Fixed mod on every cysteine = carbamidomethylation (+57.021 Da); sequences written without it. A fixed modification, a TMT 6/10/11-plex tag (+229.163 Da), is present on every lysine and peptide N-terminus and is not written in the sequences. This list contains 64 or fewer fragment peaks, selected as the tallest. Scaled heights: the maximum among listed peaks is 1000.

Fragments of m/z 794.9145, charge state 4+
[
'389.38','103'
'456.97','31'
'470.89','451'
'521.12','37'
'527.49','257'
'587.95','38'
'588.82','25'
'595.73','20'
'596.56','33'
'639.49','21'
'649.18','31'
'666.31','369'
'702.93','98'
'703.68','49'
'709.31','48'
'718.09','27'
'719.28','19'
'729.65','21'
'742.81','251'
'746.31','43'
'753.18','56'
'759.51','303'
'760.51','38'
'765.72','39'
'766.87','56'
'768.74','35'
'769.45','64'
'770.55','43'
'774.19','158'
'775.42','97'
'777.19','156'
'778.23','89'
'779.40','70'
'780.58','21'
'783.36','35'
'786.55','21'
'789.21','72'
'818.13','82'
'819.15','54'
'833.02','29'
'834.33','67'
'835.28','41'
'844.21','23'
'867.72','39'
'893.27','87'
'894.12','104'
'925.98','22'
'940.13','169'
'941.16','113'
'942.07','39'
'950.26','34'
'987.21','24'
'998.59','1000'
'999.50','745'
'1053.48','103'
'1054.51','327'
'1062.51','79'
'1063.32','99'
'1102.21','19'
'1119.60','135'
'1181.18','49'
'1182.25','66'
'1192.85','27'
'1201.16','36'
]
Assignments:
b5²⁺: 470.89
b2: 521.12
b3: 649.18
y17³⁺: 666.31
b4: 777.19
b4 M+1: 778.23
y15²⁺: 893.27
b5: 940.13
b5 M+1: 941.16
y17²⁺: 998.59
b6: 1053.48
y18²⁺: 1062.51
First choice: YQQQYLQPLPLTHYELVTDTFGHR - fairly confident, 90%
Modifications: only the fixed ones
Elemental formula: C144[13C]4H219N36[15N]O41
Monoisotopic mass: 3175.6294 Da
Cleavages seen: 7 of 23
Species: Mus musculus
Measured neutral mass: 3175.629 Da

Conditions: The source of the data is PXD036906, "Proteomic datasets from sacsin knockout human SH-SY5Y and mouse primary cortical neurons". Organism of origin: Mus musculus. Proteins were proteolysed with trypsin. Note that fragmentation was by CID. Expect fragment mass errors of up to 0.5 m/z.